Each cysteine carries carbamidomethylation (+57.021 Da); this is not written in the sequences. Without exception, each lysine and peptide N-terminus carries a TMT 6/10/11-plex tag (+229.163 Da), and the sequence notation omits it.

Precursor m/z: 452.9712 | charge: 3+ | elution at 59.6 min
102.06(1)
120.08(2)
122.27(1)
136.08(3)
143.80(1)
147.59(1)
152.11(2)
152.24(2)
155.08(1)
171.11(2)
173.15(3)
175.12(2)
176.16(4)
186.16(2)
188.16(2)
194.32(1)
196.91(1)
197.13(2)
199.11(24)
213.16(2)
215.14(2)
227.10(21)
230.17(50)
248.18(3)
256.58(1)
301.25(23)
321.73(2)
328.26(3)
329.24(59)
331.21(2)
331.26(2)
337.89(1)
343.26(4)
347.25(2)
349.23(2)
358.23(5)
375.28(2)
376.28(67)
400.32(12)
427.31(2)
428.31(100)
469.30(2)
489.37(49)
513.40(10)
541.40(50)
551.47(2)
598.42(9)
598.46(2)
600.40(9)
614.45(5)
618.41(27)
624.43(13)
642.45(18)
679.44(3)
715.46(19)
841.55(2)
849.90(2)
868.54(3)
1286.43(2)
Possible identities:
1. VVITPEIK (confident)
Modified residues: only the fixed ones; Elemental formula: C58[13C]8H115N11[15N]2O16; Precursor mass error: +9.1 ppm; Share of listed intensity explained: 88%; Cleavages seen: 7 of 7; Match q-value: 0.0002; Source protein: Myomesin-1 (Myom1, Q62234); Precursor neutral mass: 1355.892 Da
Labelled peaks: 102.06 -> imm E, 171.11 -> internal-TP-CO, 197.13 -> internal-IT-H2O, 199.11 -> internal-TP, 213.16 -> internal-VI, 215.14 -> internal-IT, 227.10 -> internal-PE, 230.17 -> intact tag, 301.25 -> a1+, 329.24 -> b1+, 349.23 -> y4-H2O++, 358.23 -> y4++, 376.28 -> y1+, 400.32 -> a2+, 428.31 -> b2+, 489.37 -> y2+, 513.40 -> a3+, 541.40 -> b3+, 600.40 -> y3-H2O+, 614.45 -> a4+, 618.41 -> y3+, 624.43 -> b4-H2O+, 642.45 -> b4+, 715.46 -> y4+, 868.54 -> b6+

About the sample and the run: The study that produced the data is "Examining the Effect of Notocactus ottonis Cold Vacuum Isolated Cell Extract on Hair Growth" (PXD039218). Sample conditions: organism: Mus musculus; material: skin; treatment: vehicle (propylene glycol, ethanol, water); time: 1 week; fraction: 4. Proteolytic enzyme: trypsin. Which instrument and fragmentation? Q Exactive and HCD.